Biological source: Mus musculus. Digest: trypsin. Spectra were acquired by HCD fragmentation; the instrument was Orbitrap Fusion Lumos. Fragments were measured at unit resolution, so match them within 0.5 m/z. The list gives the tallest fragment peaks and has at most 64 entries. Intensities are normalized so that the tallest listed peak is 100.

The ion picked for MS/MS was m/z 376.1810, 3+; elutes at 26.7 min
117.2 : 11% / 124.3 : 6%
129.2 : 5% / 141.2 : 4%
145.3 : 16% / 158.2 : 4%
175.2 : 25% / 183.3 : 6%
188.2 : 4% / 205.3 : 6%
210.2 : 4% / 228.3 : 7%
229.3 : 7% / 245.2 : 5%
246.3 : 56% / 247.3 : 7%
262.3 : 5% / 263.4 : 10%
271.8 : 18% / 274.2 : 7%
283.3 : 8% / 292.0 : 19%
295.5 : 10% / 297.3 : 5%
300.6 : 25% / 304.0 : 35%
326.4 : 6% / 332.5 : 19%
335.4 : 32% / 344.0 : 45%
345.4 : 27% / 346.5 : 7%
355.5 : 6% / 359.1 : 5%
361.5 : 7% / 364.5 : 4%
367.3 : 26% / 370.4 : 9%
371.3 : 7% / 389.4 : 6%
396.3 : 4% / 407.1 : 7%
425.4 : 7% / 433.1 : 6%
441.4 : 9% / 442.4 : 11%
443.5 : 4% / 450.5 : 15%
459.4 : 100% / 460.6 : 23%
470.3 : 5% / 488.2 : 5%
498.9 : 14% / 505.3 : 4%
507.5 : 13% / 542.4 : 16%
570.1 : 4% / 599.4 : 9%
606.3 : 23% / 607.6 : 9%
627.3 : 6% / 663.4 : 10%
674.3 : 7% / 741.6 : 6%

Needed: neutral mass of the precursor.
1125.521 Da, i.e. (m/z − 1.00728) × 3.

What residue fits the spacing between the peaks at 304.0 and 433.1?
Measured gap 129.1 versus residue mass 129.0: a match to glutamate (E).

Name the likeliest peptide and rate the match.
  LNSANGHEER (secure, 99%)

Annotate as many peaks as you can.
[(175.2, "y1+ +R"), (304.0, "y2+ +E"), (433.1, "y3+ +E"), (627.3, "y5+ +GH"), (271.8, "y7+++ +AN"), (450.5, "y8++ +S"), (300.6, "y8+++"), (507.5, "y9++ +N"), (228.3, "b2+ +LN"), (441.4, "y8-H2O++"), (370.4, "precursor-H2O+++")]

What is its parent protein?
RNA-binding protein 39 (Rbm39, Q8VH51), residues 22 to 31.

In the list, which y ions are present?
y1, y2, y3, y5, y7, y8 and y9.

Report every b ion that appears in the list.
b2.

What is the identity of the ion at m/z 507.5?
That's y9++ at m/z 507.5, in other words the last 9 residues (NSANGHEER), charge 2+.